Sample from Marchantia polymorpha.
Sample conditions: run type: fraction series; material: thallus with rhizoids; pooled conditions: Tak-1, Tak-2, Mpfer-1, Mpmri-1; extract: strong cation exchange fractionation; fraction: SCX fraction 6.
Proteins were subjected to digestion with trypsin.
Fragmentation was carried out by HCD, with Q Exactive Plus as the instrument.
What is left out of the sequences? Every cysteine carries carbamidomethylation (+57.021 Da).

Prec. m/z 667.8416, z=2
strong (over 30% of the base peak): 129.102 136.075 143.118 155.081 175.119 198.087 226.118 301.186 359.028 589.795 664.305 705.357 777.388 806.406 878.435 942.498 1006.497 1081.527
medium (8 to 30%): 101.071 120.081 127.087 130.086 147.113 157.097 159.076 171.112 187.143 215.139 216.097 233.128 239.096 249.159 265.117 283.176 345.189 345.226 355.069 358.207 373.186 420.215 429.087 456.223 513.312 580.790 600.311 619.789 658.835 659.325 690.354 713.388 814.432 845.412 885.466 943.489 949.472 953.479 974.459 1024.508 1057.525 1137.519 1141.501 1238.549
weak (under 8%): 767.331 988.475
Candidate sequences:
  ASGIGATLGM(ox)DGLR 0.99
Chemical formula: C54H95N17O20S
Matched intensity: 31%
From protein: Aldehyde dehydrogenase domain-containing protein (MARPO_0023s0041, A0A2R6XCG4)
Organism: Marchantia polymorpha
Order not shown by the fragments: A1-S2, G9-D11, G12-L13
Identified fragments: 159.076 [b2]; 175.119 [y1]; 198.087 [b3-H2O]; 216.097 [b3]; 345.226 [y3]; 600.311 [y6-CH4SO]; 658.835 [p-H2O++]; 659.325 [p-NH3++]; 664.305 [y6]; 713.388 [y7-CH4SO]; 777.388 [y7]; 814.432 [y8-CH4SO]; 878.435 [y8]; 942.498 [y10-CH4SO]; 949.472 [y9]; 988.475 [y10-H2O]; 1006.497 [y10]